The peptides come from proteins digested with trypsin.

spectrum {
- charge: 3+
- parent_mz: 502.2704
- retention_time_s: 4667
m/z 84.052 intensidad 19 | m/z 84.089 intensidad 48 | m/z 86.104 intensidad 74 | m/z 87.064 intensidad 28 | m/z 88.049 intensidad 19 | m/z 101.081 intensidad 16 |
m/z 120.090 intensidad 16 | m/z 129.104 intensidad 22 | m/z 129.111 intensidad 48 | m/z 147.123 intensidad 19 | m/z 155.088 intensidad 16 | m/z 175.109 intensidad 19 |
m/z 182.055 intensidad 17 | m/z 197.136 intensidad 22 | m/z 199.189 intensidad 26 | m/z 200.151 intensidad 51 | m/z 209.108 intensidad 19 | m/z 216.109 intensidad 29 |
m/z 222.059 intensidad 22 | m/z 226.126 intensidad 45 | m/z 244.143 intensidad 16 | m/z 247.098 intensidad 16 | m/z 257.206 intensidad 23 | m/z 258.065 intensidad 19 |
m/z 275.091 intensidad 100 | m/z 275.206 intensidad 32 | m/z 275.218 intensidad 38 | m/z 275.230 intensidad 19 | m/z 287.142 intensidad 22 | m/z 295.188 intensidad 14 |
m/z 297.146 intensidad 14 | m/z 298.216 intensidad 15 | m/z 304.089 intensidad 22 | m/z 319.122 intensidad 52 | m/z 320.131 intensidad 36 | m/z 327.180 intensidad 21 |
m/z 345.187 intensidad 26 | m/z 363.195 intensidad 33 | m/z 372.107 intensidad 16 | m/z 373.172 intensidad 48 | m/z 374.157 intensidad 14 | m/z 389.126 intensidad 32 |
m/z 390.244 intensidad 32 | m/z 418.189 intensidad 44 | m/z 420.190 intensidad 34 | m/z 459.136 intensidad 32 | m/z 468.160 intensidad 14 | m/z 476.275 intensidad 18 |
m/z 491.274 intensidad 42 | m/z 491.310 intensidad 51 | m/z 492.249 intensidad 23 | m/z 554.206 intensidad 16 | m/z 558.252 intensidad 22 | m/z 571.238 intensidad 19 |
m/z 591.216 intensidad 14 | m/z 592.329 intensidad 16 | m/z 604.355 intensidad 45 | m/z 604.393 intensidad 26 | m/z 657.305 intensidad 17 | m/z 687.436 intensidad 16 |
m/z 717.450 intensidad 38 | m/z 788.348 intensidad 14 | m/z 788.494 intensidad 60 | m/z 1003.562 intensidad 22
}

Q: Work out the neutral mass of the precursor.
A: The calculation (m/z − 1.00728) × 3 returns 1503.789 Da.

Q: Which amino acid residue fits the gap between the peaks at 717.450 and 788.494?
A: Between the peaks lies a gap of 71.044, matching alanine (A), for which the residue mass is 71.037.

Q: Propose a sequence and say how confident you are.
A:
1. NC[+57.0215]NLSQALITDKK - 0.99

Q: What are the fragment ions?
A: {"275.206": "y2+", "389.126": "b3+", "491.274": "y4+", "571.238": "b5-H2O+", "604.355": "y5+", "717.450": "y6+", "788.348": "b7+", "788.494": "y7+", "1003.562": "y9+"}